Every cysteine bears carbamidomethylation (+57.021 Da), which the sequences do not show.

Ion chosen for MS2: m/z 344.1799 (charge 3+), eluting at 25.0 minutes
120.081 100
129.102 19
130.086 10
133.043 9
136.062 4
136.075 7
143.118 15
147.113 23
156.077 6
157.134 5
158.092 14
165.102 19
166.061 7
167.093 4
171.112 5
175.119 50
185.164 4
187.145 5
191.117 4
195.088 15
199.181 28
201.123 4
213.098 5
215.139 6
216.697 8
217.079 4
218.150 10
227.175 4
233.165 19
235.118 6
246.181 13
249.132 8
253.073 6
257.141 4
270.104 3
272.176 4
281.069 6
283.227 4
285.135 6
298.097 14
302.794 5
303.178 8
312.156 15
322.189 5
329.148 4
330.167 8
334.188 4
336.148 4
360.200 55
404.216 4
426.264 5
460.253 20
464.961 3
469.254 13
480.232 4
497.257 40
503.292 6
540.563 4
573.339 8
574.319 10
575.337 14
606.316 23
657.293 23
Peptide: ILFCHGGAR
Conf.: 99%
Modified residues: only the fixed ones
Elemental formula: C45H71N15O11S
Calculated mass: 1029.5178 Da
Error: +0.0 ppm
Backbone bonds with an ion: 6 of 8
From protein: Phosphoserine aminotransferase (serC, B4ET24)
Protein positions: 69-77
Taxon: Proteus mirabilis
Observed mass: 1029.518 Da
Peak annotations:
ion	m/z
y1	175.119
y3	303.178
y4	360.200
y5	497.257
y5^2	249.132
y6	657.293
y6^2	329.148
b2	227.175
y1-NH3	158.092
y5-NH3	480.232
a2	199.181
internal HG-CO	167.093
internal HG	195.088
internal CH-CO	270.104
internal CH	298.097
immonium F	120.081
immonium C(cam)	133.043

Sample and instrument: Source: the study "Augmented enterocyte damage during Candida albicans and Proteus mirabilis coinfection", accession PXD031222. The study covers Candida albicans and Proteus mirabilis HI4320. Sample conditions: strain: HI4320; medium: KBM cell culture medium; treatment: none (unconditioned medium); time: 5 h. The protease here was trypsin. Spectra from Q Exactive HF.